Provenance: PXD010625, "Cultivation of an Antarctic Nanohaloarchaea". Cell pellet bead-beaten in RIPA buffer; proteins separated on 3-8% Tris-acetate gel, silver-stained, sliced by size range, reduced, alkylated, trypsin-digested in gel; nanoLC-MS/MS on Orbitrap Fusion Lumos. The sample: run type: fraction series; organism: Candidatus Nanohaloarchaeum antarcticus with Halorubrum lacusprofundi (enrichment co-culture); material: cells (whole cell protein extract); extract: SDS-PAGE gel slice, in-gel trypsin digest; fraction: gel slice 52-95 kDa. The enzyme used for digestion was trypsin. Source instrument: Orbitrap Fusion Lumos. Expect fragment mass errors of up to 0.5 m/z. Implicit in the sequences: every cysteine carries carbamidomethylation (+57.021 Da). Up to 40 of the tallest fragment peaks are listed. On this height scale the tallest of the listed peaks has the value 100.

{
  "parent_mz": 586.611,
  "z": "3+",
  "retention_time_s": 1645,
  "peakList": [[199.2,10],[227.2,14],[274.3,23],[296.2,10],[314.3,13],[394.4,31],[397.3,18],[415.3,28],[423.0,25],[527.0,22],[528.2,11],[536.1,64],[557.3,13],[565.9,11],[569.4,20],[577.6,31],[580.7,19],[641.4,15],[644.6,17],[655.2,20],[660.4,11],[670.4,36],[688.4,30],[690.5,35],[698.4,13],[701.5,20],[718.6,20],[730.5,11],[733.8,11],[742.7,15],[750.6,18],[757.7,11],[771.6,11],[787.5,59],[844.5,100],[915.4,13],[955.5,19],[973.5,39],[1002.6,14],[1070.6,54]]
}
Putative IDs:
#1 ICPSETPEGPNCGLVK (prob. 90%)
Mods: only the fixed ones
Theoretical neutral mass: 1756.8124 Da
Matched intensity: 61%
Cleavages seen: 6 of 15
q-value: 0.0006
Observed mass: 1756.811 Da
Interpreted peaks:
690.5 y6
787.5 y7
394.4 y7 2+
844.5 y8
423.0 y8 2+
973.5 y9
1070.6 y10
536.1 y10 2+
274.3 b2
688.4 b6
955.5 y9-H2O
527.0 y10-H2O 2+
569.4 b5-H2O
670.4 b6-H2O
660.4 a6
580.7 parent-H2O 3+